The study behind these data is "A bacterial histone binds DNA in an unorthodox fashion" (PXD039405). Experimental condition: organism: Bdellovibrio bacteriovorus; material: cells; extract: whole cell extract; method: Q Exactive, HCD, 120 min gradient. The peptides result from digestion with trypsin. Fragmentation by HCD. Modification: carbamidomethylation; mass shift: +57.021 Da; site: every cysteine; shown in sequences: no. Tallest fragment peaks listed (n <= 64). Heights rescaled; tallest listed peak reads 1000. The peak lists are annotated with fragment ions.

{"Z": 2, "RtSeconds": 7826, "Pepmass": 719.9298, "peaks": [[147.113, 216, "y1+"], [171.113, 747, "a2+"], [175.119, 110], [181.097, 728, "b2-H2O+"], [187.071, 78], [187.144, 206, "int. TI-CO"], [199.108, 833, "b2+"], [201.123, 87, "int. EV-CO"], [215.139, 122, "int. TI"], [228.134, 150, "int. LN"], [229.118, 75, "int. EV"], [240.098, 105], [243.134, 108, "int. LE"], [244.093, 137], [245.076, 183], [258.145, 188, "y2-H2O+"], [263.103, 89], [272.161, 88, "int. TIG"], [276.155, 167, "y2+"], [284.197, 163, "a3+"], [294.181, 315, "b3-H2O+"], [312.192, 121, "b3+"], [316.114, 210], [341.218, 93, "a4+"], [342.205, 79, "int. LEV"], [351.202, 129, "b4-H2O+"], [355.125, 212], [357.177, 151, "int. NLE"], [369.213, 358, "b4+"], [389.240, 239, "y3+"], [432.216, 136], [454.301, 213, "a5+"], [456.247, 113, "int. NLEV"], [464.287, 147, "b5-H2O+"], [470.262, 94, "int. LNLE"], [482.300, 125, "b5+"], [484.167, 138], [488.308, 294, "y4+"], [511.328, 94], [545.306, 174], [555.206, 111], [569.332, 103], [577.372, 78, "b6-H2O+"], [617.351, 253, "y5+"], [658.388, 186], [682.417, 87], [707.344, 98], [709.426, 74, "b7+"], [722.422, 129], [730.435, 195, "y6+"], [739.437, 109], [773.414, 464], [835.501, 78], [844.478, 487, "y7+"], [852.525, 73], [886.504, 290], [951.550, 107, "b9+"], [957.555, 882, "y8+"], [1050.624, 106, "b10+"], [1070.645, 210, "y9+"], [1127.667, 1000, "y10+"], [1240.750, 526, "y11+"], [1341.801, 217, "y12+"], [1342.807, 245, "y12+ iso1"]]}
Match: PTIGLLNLEVLEK (almost certain)
Mods: none; Theoretical neutral mass: 1437.8443 Da; Precursor error: +0.5 ppm; Explained intensity: 76%; Bonds covered: 12 of 12; Source protein: histidine kinase (cheA, Q6MQA1); Location: 315-327; Neutral mass: 1437.845 Da